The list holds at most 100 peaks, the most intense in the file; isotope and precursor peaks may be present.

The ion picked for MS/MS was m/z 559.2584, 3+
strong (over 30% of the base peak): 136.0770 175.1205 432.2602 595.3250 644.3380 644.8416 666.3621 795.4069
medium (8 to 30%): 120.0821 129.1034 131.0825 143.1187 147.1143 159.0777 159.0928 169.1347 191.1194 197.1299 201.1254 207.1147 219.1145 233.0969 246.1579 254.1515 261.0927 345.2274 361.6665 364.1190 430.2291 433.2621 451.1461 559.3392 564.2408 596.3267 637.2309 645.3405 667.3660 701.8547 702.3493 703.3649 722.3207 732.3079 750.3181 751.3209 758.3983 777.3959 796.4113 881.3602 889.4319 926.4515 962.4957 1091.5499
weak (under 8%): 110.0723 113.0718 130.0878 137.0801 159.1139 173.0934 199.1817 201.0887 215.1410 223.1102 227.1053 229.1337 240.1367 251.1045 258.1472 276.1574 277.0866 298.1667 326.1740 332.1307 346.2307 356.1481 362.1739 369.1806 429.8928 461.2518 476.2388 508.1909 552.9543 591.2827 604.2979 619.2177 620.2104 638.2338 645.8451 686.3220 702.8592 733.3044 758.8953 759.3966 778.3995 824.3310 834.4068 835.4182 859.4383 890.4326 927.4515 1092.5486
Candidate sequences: {"WSSM(+15.99)EIMEAYSVAR": "99%"}
Modifications: oxidation on M4
Formula: C72H110N18O24S2
Error: +9.1 ppm
Bonds covered: 10 of 13
Organism: Homo sapiens
Order not shown by the fragments: W1-M4
Explained peaks: y1 175.1205; y2 246.1579; y3 345.2274; y4 432.2602; y5 595.3250; y5^2 298.1667; y6 666.3621; y7 795.4069; y8 926.4515; b4 508.1909; b5 637.2309; b6 750.3181; b7 881.3602; y2-17 229.1337; y7-18 777.3959; b5-18 619.2177; b6-64 686.3220; b6-18 732.3079; a6 722.3207; internal-EA-28 173.0934; internal-EA 201.0887; internal-YS-28 223.1102; internal-ME-28 233.0969; internal-SVA-18 240.1367; internal-YS 251.1045; internal-SVA 258.1472; internal-ME 261.0927; internal-M(+15.99)E 277.0866; internal-MEA 332.1307; internal-SM(+15.99)E 364.1190; immonium Y 136.0770; immonium W 159.0928; immonium Y iso1 137.0801; y3 iso1 346.2307; y4 iso1 433.2621; y5 iso1 596.3267; b5 iso1 638.2338; y6 iso1 667.3660; b6-18 iso1 733.3044; b6 iso1 751.3209; y7-18 iso1 778.3995; y7 iso1 796.4113; y8 iso1 927.4515

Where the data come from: This one is from Homo sapiens. The protease here was trypsin. The experiment used HCD for fragmentation.